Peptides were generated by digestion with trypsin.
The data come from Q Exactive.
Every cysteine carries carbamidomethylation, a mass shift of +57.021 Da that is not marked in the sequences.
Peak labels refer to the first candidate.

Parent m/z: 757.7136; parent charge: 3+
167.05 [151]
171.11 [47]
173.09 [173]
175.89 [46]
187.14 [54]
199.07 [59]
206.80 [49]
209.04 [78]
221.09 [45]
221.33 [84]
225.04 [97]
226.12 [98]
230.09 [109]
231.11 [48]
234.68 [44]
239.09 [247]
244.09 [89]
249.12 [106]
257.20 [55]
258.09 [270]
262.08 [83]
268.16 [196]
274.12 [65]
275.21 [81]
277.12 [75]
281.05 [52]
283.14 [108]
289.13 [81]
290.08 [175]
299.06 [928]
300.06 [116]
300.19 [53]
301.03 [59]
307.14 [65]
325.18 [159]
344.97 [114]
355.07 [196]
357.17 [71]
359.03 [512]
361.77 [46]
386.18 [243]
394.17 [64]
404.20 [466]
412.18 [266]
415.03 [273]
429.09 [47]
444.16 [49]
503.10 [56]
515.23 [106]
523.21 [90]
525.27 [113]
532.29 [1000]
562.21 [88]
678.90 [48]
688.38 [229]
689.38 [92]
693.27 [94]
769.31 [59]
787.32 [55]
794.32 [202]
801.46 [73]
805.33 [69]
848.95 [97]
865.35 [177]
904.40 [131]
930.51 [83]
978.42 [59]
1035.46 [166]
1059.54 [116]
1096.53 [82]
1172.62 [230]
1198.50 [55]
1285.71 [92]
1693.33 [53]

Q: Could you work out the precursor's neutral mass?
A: Neutral mass = 3 × (m/z − 1.00728) = 2270.119 Da.

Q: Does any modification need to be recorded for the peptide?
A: No.

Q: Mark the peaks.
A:
* 275.21 = y2+
* 532.29 = y4+
* 688.38 = y6+
* 801.46 = y7+
* 930.51 = y8+
* 1059.54 = y9+
* 1172.62 = y10+
* 1285.71 = y11+
* 848.95 = y15++
* 173.09 = b2+
* 257.20 = y2-H2O+
* 268.16 = b3-H2O+
* 283.14 = internal-PAN
* 357.17 = internal-NEI
* 386.18 = internal-PCK
* 412.18 = internal-EPAN
* 525.27 = internal-PANEI

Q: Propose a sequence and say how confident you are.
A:
#1 ATICEPANEILEEIGVPCKK, almost certain

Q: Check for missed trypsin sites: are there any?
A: 1 left uncut: after K19.

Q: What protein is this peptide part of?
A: Thiamine thiazole synthase (thi4, A0A0K2G8T3), residues 80 to 99.

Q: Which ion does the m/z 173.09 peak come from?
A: m/z: 173.09 | Ion: b2+ | Description: the first 2 residues (AT), charge 1+

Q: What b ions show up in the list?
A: b2.